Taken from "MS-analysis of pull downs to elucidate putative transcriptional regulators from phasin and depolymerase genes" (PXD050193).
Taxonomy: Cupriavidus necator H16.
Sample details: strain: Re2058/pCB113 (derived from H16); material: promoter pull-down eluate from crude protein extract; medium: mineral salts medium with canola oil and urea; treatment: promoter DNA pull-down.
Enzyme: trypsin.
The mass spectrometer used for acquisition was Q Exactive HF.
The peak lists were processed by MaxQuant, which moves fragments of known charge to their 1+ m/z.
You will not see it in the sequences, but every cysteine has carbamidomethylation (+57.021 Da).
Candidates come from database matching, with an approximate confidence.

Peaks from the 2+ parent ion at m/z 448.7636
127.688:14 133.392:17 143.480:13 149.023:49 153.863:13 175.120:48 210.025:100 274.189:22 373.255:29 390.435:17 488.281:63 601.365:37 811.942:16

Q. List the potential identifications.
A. (pyro)-QALLDVVR
Posterior probability: 0.99

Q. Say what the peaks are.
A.
y(1): 175.120
y(2): 274.189
y(3): 373.255
y(4): 488.281
y(5): 601.365

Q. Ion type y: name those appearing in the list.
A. y1, y2, y3, y4 and y5.

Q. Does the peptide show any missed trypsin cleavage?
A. Zero missed sites.

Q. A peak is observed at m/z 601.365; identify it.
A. That's y(5) at m/z 601.365, in other words the last 5 residues (LDVVR), charge 1+.